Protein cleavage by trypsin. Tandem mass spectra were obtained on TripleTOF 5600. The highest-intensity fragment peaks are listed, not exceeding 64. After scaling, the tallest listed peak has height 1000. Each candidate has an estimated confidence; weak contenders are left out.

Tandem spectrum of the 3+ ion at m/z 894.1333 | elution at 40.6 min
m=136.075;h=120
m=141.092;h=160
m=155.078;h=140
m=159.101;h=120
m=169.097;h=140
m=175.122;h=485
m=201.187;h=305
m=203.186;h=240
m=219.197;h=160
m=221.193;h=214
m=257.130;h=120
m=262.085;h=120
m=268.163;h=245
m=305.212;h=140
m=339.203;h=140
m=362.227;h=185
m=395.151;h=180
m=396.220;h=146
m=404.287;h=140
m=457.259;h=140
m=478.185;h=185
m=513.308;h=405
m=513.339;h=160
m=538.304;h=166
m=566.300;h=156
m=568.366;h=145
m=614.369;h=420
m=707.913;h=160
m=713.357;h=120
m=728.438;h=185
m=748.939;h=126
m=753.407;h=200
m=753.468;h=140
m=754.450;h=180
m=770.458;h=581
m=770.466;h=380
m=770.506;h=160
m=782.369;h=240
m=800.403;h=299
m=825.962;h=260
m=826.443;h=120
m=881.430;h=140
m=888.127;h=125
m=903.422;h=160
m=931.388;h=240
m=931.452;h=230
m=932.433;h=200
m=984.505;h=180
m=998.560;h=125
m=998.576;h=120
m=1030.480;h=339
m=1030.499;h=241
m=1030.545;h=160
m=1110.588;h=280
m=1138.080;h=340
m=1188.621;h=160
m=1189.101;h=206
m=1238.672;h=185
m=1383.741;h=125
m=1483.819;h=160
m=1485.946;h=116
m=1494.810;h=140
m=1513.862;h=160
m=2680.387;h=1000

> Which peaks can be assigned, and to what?
175.122 y1+
513.308 y4+
770.466 y6+
998.576 y8+
1383.741 y11+
825.962 y14++
984.505 y17++
1138.080 y19++
566.300 b2+
713.357 b3+
800.403 b4+
1030.499 b6+
1110.588 y9-NH3+
1238.672 y10-NH3+
782.369 b4-H2O+
538.304 a2+
888.127 precursor-H2O+++
2680.387 precursor+
339.203 int PQL
305.212 intact tag

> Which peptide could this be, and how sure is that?
(+304.21)-TC(+57.02)FSMVPAVQQELDTRPQLR
Reliability: high, 99%
Also possible: none